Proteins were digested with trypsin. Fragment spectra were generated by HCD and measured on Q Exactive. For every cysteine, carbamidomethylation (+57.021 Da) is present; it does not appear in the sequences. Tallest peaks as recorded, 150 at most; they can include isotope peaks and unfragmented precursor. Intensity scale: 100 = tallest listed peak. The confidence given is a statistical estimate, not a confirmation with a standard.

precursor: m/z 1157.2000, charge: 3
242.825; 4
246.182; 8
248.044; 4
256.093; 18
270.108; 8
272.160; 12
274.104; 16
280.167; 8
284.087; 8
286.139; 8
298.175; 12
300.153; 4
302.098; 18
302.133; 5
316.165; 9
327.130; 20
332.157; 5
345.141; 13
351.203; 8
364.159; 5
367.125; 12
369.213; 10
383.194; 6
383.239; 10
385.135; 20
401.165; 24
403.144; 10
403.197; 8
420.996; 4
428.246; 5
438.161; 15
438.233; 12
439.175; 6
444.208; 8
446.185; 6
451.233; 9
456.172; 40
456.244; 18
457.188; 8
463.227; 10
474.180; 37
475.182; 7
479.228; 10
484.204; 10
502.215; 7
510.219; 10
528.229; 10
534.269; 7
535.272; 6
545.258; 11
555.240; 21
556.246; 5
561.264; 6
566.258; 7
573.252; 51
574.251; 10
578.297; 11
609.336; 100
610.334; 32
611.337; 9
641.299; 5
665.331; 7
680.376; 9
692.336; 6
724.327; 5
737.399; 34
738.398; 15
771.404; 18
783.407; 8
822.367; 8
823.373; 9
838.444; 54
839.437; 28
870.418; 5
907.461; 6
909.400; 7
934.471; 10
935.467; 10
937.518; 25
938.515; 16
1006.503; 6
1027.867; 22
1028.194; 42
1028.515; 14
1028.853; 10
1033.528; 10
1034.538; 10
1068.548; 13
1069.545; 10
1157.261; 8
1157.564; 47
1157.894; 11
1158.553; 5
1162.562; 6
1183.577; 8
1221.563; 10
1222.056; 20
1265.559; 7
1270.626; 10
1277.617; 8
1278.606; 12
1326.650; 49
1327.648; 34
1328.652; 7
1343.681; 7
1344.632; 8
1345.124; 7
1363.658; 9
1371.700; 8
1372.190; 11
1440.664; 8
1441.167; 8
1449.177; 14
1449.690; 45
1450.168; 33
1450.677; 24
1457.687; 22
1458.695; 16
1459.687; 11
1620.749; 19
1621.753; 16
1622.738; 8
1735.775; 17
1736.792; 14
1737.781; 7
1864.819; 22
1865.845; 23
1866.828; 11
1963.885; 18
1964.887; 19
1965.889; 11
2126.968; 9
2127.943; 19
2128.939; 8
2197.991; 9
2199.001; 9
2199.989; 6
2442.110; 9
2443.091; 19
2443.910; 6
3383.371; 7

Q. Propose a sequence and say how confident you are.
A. VEGDTAPLSASPFAYVEDYMGSNMVTGAPEHVK
Match confidence: almost certain

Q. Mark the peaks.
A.
246.182  y2+
256.093  GDT-H2O internal
272.160  LSA internal
274.104  GDT internal
280.167  PLS-H2O internal
284.087  EGD-H2O internal
286.139  b3+
298.175  PLS internal
302.098  EGD internal
316.165  PFA internal
345.141  GDTA internal
364.159  PEH internal
369.213  APLS internal
383.239  y3+
401.165  b4+
403.144  EGDT internal
403.197  ASPF internal
456.244  PLSAS internal
463.227  PEHV internal
479.228  PFAY internal
484.204  b5-H2O+
502.215  b5+
545.258  a6+
555.240  b6-H2O+
556.246  b6-H2O+ isotope
573.252  b6+
574.251  b6+ isotope
578.297  PFAYV internal
609.336  y5+
610.334  y5+ isotope
611.337  y5+ 2nd isotope
680.376  y6+
737.399  y7+
738.398  y7+ isotope
838.444  y8+
870.418  b9+
937.518  y9+
938.515  y9+ isotope
1068.548  y10+
1069.545  y10+ isotope
1221.563  y22++
1222.056  y22++ isotope
1326.650  y13+
1327.648  y13+ isotope
1328.652  y13+ 2nd isotope
1440.664  y14-NH3+
1449.177  y27++
1449.690  y27++ isotope
1457.687  y14+
1458.695  y14+ isotope
1459.687  y14+ 2nd isotope
1620.749  y15+
1621.753  y15+ isotope
1735.775  y16+
1736.792  y16+ isotope
1737.781  y16+ 2nd isotope
1864.819  y17+
1963.885  y18+
1964.887  y18+ isotope
1965.889  y18+ 2nd isotope
2126.968  y19+
2197.991  y20+
2199.001  y20+ isotope
2199.989  y20+ 2nd isotope
2442.110  y22+